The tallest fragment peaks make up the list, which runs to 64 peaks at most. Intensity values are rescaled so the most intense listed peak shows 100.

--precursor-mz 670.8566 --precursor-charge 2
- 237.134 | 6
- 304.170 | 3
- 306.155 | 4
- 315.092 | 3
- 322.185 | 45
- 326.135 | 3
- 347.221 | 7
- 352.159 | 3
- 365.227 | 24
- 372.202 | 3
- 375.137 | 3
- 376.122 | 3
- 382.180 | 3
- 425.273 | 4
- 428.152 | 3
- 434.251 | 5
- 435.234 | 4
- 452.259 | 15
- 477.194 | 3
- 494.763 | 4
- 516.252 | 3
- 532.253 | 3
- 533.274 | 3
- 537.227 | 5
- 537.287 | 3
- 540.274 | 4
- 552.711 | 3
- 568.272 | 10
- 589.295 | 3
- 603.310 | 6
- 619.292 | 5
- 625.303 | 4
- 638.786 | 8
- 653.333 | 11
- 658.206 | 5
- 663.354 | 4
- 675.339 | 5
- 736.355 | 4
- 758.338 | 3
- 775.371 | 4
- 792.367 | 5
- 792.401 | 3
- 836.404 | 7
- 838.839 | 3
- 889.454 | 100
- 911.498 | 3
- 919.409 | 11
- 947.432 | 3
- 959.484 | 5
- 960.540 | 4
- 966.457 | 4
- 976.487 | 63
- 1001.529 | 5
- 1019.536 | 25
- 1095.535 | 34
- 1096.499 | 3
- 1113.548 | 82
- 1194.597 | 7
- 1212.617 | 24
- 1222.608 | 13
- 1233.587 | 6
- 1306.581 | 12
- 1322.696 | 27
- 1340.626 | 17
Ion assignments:
322.19,y2 +FR
792.40,y6
889.45,y7 +P
976.49,y8 +S
1113.55,y9 +H
1212.62,y10 +V
365.23,b3 +KVH
452.26,b4 +S
1019.54,b9
775.37,y6-17
1095.54,y9-18
1194.60,y10-18
347.22,b3-18
434.25,b4-18
435.23,b4-17
1001.53,b9-18
237.13,int(VH)
568.27,int(PQQVD)
Rank 1: KVHSPQQVDFR
Confidence in the match: 99%
PTMs: none
Molecular formula: C59H93N19O17
Calculated monoisotopic mass: 1339.6997 Da
Mass error: -0.8 ppm
Share of listed intensity explained: 65%
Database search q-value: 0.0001
Protein match: Myosin light chain kinase, smooth muscle (MYLK, Q15746)
Residues: 944-954
Organism: Homo sapiens
Neutral mass: 1339.699 Da

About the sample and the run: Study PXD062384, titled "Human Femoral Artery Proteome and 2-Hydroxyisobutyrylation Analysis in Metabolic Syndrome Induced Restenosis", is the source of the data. Derived from Homo sapiens. Protease: trypsin. Note that the instrument was timsTOF Pro. Fragment m/z values are singly charged equivalents where a charge could be assigned, and as recorded otherwise.